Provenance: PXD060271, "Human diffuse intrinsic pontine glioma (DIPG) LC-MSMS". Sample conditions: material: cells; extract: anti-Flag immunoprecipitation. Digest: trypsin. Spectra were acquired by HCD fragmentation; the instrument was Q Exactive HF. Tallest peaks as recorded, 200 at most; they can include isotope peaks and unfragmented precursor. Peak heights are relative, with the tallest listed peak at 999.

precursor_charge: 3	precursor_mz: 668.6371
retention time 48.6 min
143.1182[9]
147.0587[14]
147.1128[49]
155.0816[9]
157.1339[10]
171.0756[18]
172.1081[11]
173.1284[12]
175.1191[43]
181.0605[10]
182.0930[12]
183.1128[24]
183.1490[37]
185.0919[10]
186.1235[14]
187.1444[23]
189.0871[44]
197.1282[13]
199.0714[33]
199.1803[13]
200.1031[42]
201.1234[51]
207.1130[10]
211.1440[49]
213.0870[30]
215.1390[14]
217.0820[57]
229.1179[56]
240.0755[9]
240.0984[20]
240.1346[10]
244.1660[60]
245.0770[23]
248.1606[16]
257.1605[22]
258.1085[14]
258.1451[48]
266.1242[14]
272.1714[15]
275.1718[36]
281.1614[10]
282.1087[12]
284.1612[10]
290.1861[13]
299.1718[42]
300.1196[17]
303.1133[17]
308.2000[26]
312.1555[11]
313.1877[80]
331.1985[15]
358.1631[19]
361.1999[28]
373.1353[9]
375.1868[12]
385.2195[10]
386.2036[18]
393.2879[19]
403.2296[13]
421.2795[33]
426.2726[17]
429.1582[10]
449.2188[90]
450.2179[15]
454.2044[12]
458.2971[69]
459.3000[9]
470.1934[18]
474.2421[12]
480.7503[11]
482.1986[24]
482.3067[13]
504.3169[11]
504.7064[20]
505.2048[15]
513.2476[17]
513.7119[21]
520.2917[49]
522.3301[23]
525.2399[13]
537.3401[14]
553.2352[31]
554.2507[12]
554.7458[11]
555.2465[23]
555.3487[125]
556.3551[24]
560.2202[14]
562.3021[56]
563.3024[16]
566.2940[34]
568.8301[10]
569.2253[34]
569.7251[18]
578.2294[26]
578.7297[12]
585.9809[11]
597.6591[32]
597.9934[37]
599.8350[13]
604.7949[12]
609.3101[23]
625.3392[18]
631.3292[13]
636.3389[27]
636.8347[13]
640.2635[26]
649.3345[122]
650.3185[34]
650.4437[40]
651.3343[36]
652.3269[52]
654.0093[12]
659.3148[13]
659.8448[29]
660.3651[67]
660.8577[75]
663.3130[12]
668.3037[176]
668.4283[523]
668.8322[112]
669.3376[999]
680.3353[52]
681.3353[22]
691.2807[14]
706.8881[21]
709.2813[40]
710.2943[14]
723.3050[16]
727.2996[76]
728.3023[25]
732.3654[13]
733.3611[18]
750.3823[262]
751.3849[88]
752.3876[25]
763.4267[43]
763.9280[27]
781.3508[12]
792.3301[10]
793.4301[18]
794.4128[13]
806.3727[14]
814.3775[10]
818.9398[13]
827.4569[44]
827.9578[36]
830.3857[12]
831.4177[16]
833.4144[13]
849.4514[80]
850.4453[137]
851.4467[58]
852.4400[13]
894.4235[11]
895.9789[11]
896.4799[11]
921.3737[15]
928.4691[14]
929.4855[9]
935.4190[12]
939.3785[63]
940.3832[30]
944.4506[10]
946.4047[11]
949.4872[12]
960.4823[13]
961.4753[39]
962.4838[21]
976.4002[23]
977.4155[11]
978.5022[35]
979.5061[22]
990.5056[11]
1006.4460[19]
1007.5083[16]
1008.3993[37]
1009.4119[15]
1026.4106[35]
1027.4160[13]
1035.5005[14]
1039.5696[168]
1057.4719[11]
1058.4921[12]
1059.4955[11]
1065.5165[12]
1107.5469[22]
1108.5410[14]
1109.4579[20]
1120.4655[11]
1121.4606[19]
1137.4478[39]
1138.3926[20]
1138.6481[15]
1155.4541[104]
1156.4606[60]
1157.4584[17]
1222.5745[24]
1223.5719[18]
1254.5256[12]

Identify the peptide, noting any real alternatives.
1. SEAGHASSPDSEVTSLC[+71.0371]QK - fairly confident

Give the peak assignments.
mz,ion
750.3823,y6
649.3345,y5
1155.4541,b12
449.2188,y3
751.3849,y6 isotope
849.4514,y7
727.2996,b8
939.3785,b10
1156.4606,b12 isotope
217.0820,b2
562.3021,y4
147.1128,y1
258.1451,y2-NH3
189.0871,a2
1137.4478,b12-H2O
961.4753,y8-NH3
1008.3993,b11-H2O
275.1718,y2
1026.4106,b11
978.5022,y8
569.2253,b12-H2O 2+
199.0714,b2-H2O
553.2352,b6
940.3832,b10 isotope
640.2635,b7
578.2294,b12 2+
752.3876,y6 2nd isotope
728.3023,b8 isotope
482.1986,b5
257.1605,y2-H2O
979.5061,y8 isotope
962.4838,y8-NH3 isotope
513.7119,b11 2+
504.7064,b11-H2O 2+
240.0984,internal EAG-H2O
733.3611,y6-NH3
569.7251,b12-H2O 2+ isotope
470.1934,b10 2+
300.1196,internal SPD
1157.4584,b12 2nd isotope
563.3024,y4 isotope
921.3737,b10-H2O
450.2179,y3 isotope
505.2048,b11-H2O 2+ isotope
266.1242,internal AGH
258.1085,internal EAG
732.3654,y6-H2O
631.3292,y5-H2O
960.4823,y8-H2O
525.2399,a6
1027.4160,b11 isotope
1065.5165,y9
1254.5256,b13
578.7297,b12 2+ isotope
830.3857,y15 2+
454.2044,a5
282.1087,internal SPD-H2O
894.4235,y17 2+
429.1582,internal PDSE

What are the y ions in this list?
y1, y2, y3, y4, y5, y6, y7, y8, y9, y15 and y17.

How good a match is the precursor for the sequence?
Against the calculated m/z of 668.6373, the error is -0.4 ppm.